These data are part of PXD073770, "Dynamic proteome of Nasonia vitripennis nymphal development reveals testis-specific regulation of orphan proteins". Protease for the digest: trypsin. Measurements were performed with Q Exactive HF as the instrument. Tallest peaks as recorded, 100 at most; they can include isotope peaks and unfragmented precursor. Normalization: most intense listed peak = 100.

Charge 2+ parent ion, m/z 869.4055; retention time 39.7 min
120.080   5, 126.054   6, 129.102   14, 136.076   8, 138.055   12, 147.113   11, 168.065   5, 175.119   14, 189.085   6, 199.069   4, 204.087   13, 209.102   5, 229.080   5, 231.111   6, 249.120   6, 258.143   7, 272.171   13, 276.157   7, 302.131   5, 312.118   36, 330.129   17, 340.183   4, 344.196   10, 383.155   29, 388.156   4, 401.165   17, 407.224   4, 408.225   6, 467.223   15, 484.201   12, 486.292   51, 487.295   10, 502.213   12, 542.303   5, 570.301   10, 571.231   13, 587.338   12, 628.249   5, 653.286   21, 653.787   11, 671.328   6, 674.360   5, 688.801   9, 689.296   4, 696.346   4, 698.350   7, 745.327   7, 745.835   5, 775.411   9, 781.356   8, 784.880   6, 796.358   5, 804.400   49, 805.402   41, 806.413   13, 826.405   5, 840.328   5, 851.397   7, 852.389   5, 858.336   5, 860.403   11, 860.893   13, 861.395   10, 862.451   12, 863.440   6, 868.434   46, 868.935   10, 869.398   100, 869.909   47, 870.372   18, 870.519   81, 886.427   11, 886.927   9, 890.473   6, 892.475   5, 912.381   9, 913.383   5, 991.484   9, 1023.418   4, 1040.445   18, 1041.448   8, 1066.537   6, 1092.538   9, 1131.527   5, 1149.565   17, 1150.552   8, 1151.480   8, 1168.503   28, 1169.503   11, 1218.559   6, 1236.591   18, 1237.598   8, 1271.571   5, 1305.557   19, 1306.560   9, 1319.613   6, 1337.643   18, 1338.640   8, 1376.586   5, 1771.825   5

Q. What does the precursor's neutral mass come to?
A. Applying (m/z − 1.00728) × 2 yields 1736.796 Da.

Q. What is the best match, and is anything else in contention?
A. FTLAHQQMQADYER
P(correct): 99%

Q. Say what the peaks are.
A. 120.080 [F immonium] | 136.076 [Y immonium] | 175.119 [y1+] | 231.111 [b2-H2O+] | 249.120 [b2+] | 344.196 [b3-H2O+] | 467.223 [y3+] | 542.303 [a5+] | 570.301 [b5+] | 653.286 [y5+] | 688.801 [y11++] | 698.350 [b6+] | 781.356 [y6+] | 826.405 [b7+] | 860.403 [prec-H2O++] | 860.893 [prec-NH3++] | 861.395 [prec-NH3++ M+1] | 869.398 [prec++] | 912.381 [y7+] | 913.383 [y7+ M+1] | 1023.418 [y8-NH3+] | 1040.445 [y8+] | 1041.448 [y8+ M+1] | 1151.480 [y9-NH3+] | 1168.503 [y9+] | 1169.503 [y9+ M+1] | 1271.571 [b11+] | 1305.557 [y10+] | 1306.560 [y10+ M+1] | 1376.586 [y11+]

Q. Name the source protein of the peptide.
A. Kinesin-like protein (A0A7M7TDY1), residues 768 to 781 (not unique: other genes encoding it, 8).